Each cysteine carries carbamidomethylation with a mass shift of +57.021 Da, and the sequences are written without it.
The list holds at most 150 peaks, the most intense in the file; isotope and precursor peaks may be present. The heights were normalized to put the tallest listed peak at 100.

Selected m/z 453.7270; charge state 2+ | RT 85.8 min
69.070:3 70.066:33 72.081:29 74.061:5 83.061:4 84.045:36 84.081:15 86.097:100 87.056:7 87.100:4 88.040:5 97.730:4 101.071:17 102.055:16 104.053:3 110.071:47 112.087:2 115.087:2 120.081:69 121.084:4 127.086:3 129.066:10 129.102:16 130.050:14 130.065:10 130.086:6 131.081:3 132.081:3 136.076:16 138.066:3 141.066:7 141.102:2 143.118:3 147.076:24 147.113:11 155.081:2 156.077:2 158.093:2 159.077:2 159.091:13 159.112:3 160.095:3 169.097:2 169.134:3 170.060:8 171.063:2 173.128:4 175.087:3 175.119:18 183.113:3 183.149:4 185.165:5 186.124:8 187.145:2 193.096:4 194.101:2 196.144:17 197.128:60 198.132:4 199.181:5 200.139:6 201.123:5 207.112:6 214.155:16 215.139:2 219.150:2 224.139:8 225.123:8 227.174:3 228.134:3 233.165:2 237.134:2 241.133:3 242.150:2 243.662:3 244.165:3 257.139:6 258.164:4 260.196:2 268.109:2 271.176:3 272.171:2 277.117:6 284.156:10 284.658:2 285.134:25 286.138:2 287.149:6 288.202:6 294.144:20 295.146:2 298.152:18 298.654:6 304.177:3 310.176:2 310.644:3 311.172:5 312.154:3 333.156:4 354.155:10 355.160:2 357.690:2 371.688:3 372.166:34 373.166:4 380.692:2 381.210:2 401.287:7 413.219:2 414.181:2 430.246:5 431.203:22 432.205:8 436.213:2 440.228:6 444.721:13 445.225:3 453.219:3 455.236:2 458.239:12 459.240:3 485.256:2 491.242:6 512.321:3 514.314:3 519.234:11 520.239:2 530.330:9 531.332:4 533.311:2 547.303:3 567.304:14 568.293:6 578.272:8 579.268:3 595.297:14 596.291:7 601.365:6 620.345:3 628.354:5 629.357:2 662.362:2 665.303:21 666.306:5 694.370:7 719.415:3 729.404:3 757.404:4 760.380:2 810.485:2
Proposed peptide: QLSFHFQ (very high, 99%)
Modified residues: none
Elemental formula: C43H59N11O11
Theoretical neutral mass: 905.4396 Da
Precursor error: -0.1 ppm
Matched intensity: 52%
Bond coverage: 5 of 6
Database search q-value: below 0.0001
Taxon: Mus musculus
Observed mass: 905.439 Da
Order not shown by the fragments: Q1-L2
Peak annotations:
| m/z | ion |
|---|---|
| 147.08 | y1 |
| 294.14 | y2 |
| 431.20 | y3 |
| 578.27 | y4 |
| 665.30 | y5 |
| 333.16 | y5^2+ |
| 242.15 | b2 |
| 760.38 | b6 |
| 380.69 | b6^2+ |
| 129.07 | y1-H2O |
| 130.05 | y1-NH3 |
| 277.12 | y2-NH3 |
| 414.18 | y3-NH3 |
| 224.14 | b2-H2O |
| 225.12 | b2-NH3 |
| 311.17 | b3-H2O |
| 312.15 | b3-NH3 |
| 458.24 | b4-H2O |
| 595.30 | b5-H2O |
| 298.15 | b5-H2O^2+ |
| 371.69 | b6-H2O^2+ |
| 101.07 | a1 |
| 214.16 | a2 |
| 444.72 | precursor-H2O^2+ |
| 173.13 | int(LS-CO) |
| 183.11 | int(LS-H2O) |
| 201.12 | int(LS) |
| 257.14 | int(FH-CO) |
| 285.13 | int(FH) |
| 354.16 | int(SFH-H2O) |
| 372.17 | int(SFH) |
| 432.21 | int(FHF) |
| 519.23 | int(SFHF) |
| 84.05 | imm Q-NH3 |
| 86.10 | imm L/I |
| 110.07 | imm H |
| 120.08 | imm F |
| 87.10 | imm L/I 13C |
| 121.08 | imm F 13C |
| 286.14 | int(FH) 13C |
| 295.15 | y2 13C |
| 298.65 | b5-H2O^2+ 13C |
| 355.16 | int(SFH-H2O) 13C |
| 373.17 | int(SFH) 13C |
| 445.23 | precursor-H2O^2+ 13C |
| 459.24 | b4-H2O 13C |
| 520.24 | int(SFHF) 13C |
| 666.31 | y5 13C |
Probable co-eluting peptide: FRPLNEAEILR (3+, m/z 453.26): y1 175.12, y2 288.20, b2 304.18, y3 401.29, b4 514.31, y4 530.33, y5 601.37, b5 628.35, b6 757.40

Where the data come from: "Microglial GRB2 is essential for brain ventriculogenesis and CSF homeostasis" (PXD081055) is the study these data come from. organism=Mus musculus. Recorded for this sample: material: whole brain; genotype: microglia-specific Grb2 knockout (Cx3cr1-Cre Grb2 fl/fl); health: hydrocephalus. The peptides result from digestion with trypsin. Instrument = Q Exactive Plus; fragmentation = HCD.